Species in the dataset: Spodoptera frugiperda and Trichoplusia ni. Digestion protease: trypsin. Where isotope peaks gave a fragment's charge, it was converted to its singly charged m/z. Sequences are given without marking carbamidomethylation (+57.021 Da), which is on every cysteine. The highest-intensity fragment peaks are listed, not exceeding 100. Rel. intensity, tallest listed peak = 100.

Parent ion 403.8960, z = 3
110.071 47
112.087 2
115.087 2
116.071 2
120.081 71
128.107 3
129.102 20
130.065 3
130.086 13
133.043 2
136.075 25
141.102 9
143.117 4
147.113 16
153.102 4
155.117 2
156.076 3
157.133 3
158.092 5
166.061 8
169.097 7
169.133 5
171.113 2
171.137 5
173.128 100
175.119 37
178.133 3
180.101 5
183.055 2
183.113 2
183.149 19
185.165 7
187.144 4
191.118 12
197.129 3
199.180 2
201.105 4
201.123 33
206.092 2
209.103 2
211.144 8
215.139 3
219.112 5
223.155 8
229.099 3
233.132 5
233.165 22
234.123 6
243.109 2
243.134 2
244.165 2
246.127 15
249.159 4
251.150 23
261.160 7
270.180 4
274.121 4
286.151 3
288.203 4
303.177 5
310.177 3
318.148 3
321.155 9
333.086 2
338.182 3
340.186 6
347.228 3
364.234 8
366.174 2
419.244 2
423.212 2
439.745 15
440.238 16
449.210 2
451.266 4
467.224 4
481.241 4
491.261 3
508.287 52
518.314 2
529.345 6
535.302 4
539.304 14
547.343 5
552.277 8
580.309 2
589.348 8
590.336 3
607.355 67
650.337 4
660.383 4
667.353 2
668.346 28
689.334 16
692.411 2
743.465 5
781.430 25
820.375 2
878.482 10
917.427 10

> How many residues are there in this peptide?
Number of residues: 10.

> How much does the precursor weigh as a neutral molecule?
The calculation (m/z − 1.00728) × 3 returns 1208.666 Da.

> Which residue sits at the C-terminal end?
R = arginine.

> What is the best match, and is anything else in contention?
LFAPLEVHQR (confidence 99%)

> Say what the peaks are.
110.071 -> imm. H; 112.087 -> imm. R-NH3; 120.081 -> imm. F; 158.092 -> y1-NH3; 175.119 -> y1; 233.165 -> a2; 261.160 -> b2; 286.151 -> y2-NH3; 303.177 -> y2; 340.186 -> internal PLE; 366.174 -> internal EVH; 423.212 -> y3-NH3; 439.745 -> y7^2+; 440.238 -> y3; 539.304 -> y4; 650.337 -> y5-H2O; 668.346 -> y5; 781.430 -> y6; 878.482 -> y7

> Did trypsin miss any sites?
No.

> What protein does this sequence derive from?
Ammonium transporter Rh type B (LOC118267745, A0A9R0DMB9, Spodoptera frugiperda), residues 400 to 409.

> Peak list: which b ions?
b2.

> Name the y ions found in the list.
y1, y2, y3, y4, y5, y6 and y7.